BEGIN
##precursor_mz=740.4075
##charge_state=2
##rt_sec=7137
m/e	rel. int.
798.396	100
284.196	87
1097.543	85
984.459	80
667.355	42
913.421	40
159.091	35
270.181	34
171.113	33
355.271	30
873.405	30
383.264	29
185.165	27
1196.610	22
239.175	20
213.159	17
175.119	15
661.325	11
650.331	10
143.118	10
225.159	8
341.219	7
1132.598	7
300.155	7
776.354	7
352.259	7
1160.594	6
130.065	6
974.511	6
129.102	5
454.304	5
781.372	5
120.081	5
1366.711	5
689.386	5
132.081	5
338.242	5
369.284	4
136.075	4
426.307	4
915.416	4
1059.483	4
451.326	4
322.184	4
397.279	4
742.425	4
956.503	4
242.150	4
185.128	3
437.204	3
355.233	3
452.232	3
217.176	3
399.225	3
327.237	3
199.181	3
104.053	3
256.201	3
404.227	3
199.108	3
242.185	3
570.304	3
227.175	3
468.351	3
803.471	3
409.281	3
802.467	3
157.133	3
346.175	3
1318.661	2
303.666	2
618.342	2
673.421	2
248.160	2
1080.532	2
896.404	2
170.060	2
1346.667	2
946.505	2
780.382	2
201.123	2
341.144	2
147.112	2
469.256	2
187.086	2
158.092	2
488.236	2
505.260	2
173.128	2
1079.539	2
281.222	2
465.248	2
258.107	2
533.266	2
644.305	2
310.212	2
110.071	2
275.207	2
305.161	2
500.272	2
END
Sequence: IGLVIADMPTFFR (confidence 99%)
Mods: none; Theoretical neutral mass: 1478.7956 Da; Error: +3.3 ppm; Bonds covered: 12 of 12
Labelled peaks:
175.119	y1
322.184	y2
469.256	y3
570.304	y4
667.355	y5
798.396	y6
913.421	y7
984.459	y8
1097.543	y9
1196.610	y10
1366.711	y12
171.113	b2
284.196	b3
383.264	b4
158.092	y1-NH3
305.161	y2-NH3
452.232	y3-NH3
650.331	y5-NH3
780.382	y6-H2O
781.372	y6-NH3
896.404	y7-NH3
1079.539	y9-H2O
143.118	a2
256.201	a3
355.271	a4
157.133	IA-CO internal
185.128	IA internal
185.165	LV-CO internal
199.108	PT internal
213.159	LV internal
270.181	GLV internal
300.155	IAD internal
346.175	PTF internal
397.279	LVIA internal
104.053	imm M
120.081	imm F
Probably co-isolated: AVLDTLMEQDADILAIQETK [z=3] - y1 147.112, y2 248.160, b4 399.225, b5 500.272, y4 505.260, y5 618.342, y6 689.386, y7 802.467

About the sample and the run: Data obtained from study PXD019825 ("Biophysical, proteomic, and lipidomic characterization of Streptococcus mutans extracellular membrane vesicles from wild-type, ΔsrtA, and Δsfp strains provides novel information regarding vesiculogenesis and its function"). The sample material stems from Streptococcus mutans serotype C. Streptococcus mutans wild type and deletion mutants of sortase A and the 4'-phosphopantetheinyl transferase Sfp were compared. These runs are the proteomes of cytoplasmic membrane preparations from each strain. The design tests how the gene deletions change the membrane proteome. Conditions of this sample: material: cytoplasmic membrane; medium: Terleckyj defined medium; genotype: wild type. The digesting enzyme was trypsin. Data acquired on Q Exactive HF.